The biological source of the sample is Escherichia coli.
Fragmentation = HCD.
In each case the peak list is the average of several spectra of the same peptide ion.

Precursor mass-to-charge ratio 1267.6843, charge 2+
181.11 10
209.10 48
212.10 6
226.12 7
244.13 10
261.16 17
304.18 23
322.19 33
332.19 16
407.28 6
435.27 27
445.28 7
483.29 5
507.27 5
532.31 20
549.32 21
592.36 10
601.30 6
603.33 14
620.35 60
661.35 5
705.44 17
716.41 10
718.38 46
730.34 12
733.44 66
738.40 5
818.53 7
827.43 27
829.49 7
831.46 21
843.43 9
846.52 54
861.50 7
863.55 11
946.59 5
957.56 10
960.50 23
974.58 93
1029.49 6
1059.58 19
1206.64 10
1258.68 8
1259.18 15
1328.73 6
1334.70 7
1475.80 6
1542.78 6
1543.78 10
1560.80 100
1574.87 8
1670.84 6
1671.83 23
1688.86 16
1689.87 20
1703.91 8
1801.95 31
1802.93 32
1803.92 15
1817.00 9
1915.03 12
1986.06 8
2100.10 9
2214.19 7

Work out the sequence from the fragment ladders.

Precursor (2+) at m/z 1267.6843: neutral mass 2533.354 Da.

y ions, from the C-terminus, starting at water plus a proton (19.018):
y2 261.16: +242.14 = perhaps E + L/I, or K + N (order unknown)
y3 332.19: +71.03 = A
y4 445.28: +113.09 = L/I
y5 532.31: +87.03 = S
y6 661.35: +129.04 = E
y7 718.38: +57.03 = G
y8 831.46: +113.08 = L/I
y9 960.50: +129.04 = E
y10 1059.58: +99.08 = V
y11 1206.64: +147.06 = F
y12 1334.70: +128.06 = Q
y14 1560.80: +226.10 = perhaps E + P (order unknown)
y15 1688.86: +128.06 = Q
y16 1801.95: +113.09 = L/I
y17 1915.03: +113.08 = L/I
y18 1986.06: +71.03 = A
y19 2100.10: +114.04 = N
From the last y ion up to MH+: 434.26 = a gap, left open

The b-ion series, read from the N-terminus, with a start of 1.007 (one proton):
b2 209.10: +208.09 = perhaps A + H (order unknown)
b3 322.19: +113.09 = L/I
b4 435.27: +113.08 = L/I
b5 549.32: +114.05 = N
b6 620.35: +71.03 = A
b7 733.44: +113.09 = L/I
b8 846.52: +113.08 = L/I
b9 974.58: +128.06 = Q
b(n) 1328.73: +354.15 = a gap, left open
b(n) 1475.80: +147.07 = F
b(n) 1574.87: +99.07 = V
b(n) 1703.91: +129.04 = E
b(n) 1817.00: +113.09 = L/I

Combined: [gap 208.09]LLNALLQ[gap 226.10]QFVELGESLA[gap 242.14]. These steps give only the mass of each gap. Leu and Ile weigh the same, so both are written L.

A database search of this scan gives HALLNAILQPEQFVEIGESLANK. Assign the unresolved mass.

208.09: HA, 208.096 by calculation
226.10: PE, 226.095 by calculation
242.14: NK, 242.138 by calculation
The whole peptide comes to 2533.354 Da, against 2533.354 measured.

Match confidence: confident, 99%
Interpreted peaks: y2 (261.16), y3 (332.19), y4 (445.28), y5 (532.31), y6 (661.35), y7 (718.38), y8 (831.46), y9 (960.50), y10 (1059.58), y11 (1206.64), y12 (1334.70), y14 (1560.80), y15 (1688.86), y16 (1801.95), y17 (1915.03), y18 (1986.06), y19 (2100.10), b2 (209.10), b3 (322.19), b4 (435.27), b5 (549.32), b6 (620.35), b7 (733.44), b8 (846.52), b9 (974.58), b12 (1328.73), b13 (1475.80), b13 2+ (738.40), b14 (1574.87), b15 (1703.91), b16 (1817.00), y2-NH3 (244.13), y14-H2O (1542.78), y14-NH3 (1543.78), y15-H2O (1670.84), y15-NH3 (1671.83), b3-H2O (304.18), b6-NH3 (603.33), b7-NH3 (716.41), b8-NH3 (829.49), b9-NH3 (957.56), a2 (181.11), a4 (407.28), a6 (592.36), a7 (705.44), a8 (818.53), a9 (946.59), precursor-H2O 2+ (1258.68), precursor-NH3 2+ (1259.18), internal QP (226.12), internal PEQFV (601.30), internal PEQFVE (730.34), y15 13C (1689.87), y16 13C (1802.93), y16 13C2 (1803.92)